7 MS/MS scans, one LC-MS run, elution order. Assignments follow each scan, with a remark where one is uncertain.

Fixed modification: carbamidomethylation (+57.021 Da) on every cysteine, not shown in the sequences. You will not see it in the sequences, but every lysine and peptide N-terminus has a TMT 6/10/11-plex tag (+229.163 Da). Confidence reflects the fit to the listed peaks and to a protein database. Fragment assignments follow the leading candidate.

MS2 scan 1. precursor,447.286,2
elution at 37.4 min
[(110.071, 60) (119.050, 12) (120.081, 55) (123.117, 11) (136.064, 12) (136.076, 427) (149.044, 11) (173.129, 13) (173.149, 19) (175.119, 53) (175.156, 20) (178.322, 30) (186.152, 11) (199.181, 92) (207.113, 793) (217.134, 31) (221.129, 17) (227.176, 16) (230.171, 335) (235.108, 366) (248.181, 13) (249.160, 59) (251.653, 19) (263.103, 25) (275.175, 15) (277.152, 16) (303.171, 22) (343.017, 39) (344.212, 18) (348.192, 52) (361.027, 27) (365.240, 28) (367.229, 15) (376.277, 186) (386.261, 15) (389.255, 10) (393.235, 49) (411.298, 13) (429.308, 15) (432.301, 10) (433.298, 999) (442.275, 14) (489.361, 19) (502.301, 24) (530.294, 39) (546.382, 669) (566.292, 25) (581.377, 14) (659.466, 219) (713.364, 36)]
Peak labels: none
Call: unknown

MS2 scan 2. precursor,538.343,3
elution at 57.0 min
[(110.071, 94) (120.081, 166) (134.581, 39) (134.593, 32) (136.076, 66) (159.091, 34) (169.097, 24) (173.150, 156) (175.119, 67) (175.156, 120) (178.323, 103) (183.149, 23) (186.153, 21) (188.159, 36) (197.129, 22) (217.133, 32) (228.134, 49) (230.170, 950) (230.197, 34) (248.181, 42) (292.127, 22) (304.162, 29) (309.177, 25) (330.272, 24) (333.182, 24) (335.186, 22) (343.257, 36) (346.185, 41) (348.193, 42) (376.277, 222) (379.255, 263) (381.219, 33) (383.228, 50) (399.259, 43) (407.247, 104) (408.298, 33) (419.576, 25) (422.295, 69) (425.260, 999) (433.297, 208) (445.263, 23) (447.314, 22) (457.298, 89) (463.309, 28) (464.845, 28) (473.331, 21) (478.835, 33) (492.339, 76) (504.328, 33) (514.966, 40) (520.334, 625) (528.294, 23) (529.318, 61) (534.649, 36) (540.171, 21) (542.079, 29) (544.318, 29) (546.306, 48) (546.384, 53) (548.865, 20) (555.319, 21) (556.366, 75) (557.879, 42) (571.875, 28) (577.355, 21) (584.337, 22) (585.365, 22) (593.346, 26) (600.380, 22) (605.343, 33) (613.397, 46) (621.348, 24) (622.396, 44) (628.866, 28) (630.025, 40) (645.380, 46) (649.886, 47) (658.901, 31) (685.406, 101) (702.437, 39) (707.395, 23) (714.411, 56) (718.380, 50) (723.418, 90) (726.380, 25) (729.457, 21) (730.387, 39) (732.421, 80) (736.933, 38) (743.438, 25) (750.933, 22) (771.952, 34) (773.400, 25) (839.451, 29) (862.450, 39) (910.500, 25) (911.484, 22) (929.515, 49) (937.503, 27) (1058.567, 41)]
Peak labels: none
Call: no confident match

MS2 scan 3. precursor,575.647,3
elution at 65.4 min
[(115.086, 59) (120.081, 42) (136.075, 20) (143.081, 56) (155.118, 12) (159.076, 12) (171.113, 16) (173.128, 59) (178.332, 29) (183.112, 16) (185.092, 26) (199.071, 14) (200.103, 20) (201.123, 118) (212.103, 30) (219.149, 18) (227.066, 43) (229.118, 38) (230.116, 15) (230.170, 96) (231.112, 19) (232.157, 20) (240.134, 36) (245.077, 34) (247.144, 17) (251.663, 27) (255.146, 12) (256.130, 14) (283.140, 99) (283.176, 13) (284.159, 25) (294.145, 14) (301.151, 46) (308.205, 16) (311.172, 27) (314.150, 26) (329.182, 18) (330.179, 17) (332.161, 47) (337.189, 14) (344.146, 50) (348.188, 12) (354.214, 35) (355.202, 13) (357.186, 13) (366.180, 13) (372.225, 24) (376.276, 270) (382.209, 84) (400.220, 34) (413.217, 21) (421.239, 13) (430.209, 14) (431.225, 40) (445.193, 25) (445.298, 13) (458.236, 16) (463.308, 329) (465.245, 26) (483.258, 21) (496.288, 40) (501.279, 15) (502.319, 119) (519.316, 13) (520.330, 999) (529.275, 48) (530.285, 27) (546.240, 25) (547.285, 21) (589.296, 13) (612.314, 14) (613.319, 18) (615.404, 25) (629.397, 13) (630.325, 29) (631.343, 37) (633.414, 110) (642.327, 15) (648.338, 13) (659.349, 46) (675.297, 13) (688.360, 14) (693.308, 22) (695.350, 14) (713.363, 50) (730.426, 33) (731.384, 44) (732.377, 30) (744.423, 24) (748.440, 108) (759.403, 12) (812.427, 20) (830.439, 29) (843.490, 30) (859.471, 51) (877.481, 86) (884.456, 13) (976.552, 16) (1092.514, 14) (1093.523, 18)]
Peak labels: none
Call: no peptide assigned

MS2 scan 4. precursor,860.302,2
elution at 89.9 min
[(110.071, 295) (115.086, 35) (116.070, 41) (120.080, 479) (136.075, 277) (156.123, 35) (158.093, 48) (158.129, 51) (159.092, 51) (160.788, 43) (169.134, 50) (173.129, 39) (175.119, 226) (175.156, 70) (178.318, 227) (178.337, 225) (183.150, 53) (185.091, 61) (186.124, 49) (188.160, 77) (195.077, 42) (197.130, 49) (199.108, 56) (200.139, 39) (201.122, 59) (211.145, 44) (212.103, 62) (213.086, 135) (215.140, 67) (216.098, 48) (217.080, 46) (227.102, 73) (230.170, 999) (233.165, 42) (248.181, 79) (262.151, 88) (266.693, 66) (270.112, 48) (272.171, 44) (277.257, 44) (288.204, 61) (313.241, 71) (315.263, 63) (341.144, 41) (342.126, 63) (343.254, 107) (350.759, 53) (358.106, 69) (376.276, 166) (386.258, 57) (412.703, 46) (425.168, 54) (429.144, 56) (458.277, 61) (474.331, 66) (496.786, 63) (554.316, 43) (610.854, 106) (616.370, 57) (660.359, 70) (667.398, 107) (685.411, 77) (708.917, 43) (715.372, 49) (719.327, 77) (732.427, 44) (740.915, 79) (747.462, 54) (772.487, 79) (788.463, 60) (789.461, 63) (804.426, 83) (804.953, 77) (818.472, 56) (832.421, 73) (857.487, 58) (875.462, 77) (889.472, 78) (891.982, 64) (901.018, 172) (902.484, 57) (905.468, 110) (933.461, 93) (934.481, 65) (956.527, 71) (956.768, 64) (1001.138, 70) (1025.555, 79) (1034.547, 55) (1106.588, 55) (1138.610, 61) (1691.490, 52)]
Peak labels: none
Call: no peptide assigned

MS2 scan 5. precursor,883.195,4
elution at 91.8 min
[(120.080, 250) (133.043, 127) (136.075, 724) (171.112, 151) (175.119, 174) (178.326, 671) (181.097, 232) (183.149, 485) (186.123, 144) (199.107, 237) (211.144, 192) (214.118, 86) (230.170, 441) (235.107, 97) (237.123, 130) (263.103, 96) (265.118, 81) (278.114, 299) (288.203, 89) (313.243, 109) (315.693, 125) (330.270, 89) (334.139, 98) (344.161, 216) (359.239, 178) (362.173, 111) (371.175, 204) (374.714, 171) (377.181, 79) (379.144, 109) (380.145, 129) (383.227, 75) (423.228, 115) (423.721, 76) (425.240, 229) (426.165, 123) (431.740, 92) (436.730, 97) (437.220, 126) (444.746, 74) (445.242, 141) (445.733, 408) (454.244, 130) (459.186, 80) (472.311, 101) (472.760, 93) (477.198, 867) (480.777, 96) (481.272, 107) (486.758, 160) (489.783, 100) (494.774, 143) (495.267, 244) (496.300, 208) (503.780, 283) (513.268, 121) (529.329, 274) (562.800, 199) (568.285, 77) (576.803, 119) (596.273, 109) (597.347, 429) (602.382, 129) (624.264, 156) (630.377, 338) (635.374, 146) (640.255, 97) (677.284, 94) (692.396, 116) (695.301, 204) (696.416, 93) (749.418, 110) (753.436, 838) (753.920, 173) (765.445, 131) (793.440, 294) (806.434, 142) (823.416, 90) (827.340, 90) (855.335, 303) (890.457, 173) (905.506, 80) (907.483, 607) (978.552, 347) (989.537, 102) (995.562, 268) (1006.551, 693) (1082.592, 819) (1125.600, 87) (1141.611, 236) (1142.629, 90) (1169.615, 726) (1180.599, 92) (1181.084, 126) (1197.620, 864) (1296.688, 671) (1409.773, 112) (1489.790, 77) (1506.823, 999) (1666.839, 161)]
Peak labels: none
Call: unassigned

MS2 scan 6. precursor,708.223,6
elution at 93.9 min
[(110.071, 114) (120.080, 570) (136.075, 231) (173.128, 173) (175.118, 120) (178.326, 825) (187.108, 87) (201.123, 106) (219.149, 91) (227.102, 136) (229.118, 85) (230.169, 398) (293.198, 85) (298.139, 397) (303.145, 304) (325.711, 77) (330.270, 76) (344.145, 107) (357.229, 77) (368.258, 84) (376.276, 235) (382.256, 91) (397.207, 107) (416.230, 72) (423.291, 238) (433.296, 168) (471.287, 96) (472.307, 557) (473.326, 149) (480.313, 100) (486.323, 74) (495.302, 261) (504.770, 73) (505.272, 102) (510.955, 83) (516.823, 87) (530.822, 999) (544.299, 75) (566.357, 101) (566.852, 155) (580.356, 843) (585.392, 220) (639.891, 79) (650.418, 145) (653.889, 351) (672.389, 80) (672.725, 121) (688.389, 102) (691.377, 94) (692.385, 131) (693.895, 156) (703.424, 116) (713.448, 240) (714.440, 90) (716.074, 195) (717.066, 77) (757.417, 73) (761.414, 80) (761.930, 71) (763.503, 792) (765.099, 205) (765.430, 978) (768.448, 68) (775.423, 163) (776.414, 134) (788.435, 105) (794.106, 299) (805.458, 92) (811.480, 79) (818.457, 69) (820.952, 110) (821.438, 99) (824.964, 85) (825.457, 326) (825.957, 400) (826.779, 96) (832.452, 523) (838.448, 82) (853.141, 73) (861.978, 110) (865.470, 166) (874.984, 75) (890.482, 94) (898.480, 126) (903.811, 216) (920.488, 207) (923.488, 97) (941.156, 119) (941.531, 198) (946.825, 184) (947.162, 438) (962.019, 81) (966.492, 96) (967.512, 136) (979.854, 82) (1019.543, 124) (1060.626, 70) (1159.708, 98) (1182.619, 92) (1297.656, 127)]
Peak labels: none
Call: not identified

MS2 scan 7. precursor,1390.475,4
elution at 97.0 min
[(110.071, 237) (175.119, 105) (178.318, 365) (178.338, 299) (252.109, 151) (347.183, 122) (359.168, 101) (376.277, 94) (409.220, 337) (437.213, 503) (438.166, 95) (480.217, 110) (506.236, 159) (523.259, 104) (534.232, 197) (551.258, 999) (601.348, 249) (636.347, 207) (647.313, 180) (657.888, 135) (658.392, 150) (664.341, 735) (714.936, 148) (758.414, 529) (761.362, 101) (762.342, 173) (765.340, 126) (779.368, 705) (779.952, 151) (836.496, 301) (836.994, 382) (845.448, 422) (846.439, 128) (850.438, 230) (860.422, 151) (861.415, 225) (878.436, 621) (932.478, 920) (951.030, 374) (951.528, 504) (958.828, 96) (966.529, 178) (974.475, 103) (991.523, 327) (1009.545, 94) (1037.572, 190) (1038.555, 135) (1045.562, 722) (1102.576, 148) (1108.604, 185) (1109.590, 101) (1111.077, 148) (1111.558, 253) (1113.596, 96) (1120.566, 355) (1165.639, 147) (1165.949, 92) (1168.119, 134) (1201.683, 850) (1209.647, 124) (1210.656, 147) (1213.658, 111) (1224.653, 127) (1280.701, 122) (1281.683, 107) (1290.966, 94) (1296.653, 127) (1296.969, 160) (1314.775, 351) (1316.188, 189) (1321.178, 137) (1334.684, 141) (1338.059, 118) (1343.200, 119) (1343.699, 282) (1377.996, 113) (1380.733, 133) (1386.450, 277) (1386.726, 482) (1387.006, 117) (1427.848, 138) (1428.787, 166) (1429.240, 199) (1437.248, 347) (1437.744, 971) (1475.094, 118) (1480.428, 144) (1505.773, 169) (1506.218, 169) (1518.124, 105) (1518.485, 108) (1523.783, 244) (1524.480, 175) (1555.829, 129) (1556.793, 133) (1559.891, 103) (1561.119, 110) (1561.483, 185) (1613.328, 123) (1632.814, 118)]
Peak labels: none
Call: not identified

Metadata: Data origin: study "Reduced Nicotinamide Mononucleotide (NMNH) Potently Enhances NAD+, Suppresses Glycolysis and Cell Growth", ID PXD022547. The sample was sourced from Homo sapiens. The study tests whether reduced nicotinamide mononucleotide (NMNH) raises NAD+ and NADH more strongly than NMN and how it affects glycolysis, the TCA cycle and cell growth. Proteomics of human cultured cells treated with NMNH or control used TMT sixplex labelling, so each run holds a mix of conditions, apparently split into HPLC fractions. The sample: material: cultured cells. The proteins had been digested by trypsin. These are HCD spectra acquired on Orbitrap Fusion Lumos.